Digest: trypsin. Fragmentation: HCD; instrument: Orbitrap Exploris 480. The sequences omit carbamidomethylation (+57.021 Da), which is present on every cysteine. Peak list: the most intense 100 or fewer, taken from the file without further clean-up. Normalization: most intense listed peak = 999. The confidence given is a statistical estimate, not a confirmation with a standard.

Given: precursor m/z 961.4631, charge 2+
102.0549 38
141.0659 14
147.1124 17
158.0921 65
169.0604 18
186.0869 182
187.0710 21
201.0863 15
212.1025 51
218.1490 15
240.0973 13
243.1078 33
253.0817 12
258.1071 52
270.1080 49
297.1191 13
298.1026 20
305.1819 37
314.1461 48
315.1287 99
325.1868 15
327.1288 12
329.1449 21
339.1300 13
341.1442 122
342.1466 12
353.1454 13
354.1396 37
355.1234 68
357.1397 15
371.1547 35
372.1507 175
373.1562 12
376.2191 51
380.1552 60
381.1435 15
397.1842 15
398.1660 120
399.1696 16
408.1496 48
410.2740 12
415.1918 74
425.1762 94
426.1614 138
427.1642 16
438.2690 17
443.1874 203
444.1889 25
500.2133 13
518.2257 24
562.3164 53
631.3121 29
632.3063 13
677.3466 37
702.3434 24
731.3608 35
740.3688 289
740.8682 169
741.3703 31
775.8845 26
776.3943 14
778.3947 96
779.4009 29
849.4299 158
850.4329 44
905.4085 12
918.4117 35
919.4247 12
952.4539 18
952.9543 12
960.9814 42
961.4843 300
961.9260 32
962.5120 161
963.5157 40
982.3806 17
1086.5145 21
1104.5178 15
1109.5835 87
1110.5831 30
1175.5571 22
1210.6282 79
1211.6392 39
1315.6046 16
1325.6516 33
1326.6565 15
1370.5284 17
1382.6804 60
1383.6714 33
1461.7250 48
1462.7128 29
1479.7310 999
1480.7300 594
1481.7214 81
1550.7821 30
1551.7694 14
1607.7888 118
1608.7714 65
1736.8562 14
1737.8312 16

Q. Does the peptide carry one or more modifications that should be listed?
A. No, none.

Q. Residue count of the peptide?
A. 20 amino acid residues.

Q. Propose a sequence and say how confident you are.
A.
1) NAEGAPGDTFLATDSVASAK - 0.99

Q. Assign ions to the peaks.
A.
ion	m/z
imm(E)	102.0549
y_1	147.1124
a_2	158.0921
b_2-NH3	169.0604
b_2	186.0869
int. EG	187.0710
int. AE	201.0863
y_2	218.1490
int. AEG-H2O	240.0973
int. AEG	258.1071
int. PGD	270.1080
b_3-H2O	297.1191
b_3-NH3	298.1026
y_3	305.1819
b_3	315.1287
int. AEGA	329.1449
int. APGD	341.1442
int. APGD M+1	342.1466
b_4-H2O	354.1396
b_4-NH3	355.1234
int. PGDT	371.1547
b_4	372.1507
b_4 M+1	373.1562
y_4	376.2191
a_5	415.1918
b_5-H2O	425.1762
b_5-NH3	426.1614
b_5-NH3 M+1	427.1642
b_5	443.1874
b_5 M+1	444.1889
int. PGDTF	518.2257
y_6	562.3164
int. PGDTFL	631.3121
y_7	677.3466
y_15-H2O²⁺	731.3608
y_15²⁺	740.3688
y_15²⁺ M+1	740.8682
y_15²⁺ M+2	741.3703
y_16²⁺	775.8845
y_8	778.3947
y_8 M+1	779.4009
y_9	849.4299
y_9 M+1	850.4329
precursor-H2O²⁺	952.4539
precursor-H2O²⁺ M+1	952.9543
y_11	1109.5835
y_11 M+1	1110.5831
y_12	1210.6282
y_12 M+1	1211.6392
y_13	1325.6516
y_13 M+1	1326.6565
y_14	1382.6804
y_15-H2O	1461.7250
y_15	1479.7310
y_15 M+1	1480.7300
y_15 M+2	1481.7214
y_16	1550.7821
y_17	1607.7888

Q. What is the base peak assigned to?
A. That peak, m/z 1479.7310, is y_15: the last 15 residues (PGDTFLATDSVASAK), charge 1+.